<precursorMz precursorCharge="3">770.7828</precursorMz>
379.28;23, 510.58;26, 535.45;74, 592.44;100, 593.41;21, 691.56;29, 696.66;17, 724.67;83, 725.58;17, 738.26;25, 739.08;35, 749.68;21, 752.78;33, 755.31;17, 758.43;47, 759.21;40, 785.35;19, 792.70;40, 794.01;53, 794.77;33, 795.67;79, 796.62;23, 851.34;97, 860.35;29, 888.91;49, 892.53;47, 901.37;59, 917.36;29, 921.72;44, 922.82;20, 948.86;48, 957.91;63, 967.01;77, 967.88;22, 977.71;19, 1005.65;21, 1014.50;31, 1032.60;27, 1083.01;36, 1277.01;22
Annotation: 379.28: y3, 510.58: b5, 535.45: y5, 592.44: y6, 593.41: y6 isotope, 691.56: y7, 696.66: a7, 724.67: b7, 725.58: b7 isotope, 749.68: y15-H2O^2, 758.43: y15^2, 792.70: y8, 794.01: y16^2, 795.67: b8, 796.62: b8 isotope, 851.34: b17-H2O^2, 860.35: b17^2, 888.91: b18^2, 901.37: y18^2, 917.36: b19^2, 921.72: y9, 922.82: y9 isotope, 957.91: y19^2 or b20-H2O^2, 967.01: b20^2, 977.71: a10, 1014.50: y20^2, 1083.01: b22^2, 1277.01: b13
Candidate peptides:
#1 GILLLDVAPLTLGIETVGGVMTK (prob. 99%)
Modifications: none
Molecular formula: C105H184N24O31S
Theoretical neutral mass: 2309.3280 Da
Precursor error: -0.6 ppm
Explained intensity: 77%
Bond coverage: 13 of 22
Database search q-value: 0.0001
Precursor neutral mass: 2309.327 Da
Order not fixed by the main ion series: G1-L3, D6-V7, P9-G13, M21-T22

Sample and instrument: This one is from Selaginella moellendorffii. Conditions of this sample: run type: fraction series; material: green tissue; extract: native protein extract, size exclusion chromatography; fraction: SEC fraction 26. Protease used: trypsin. Data were collected on Orbitrap Fusion Lumos. Fragments were measured at unit resolution, so match them within 0.5 m/z.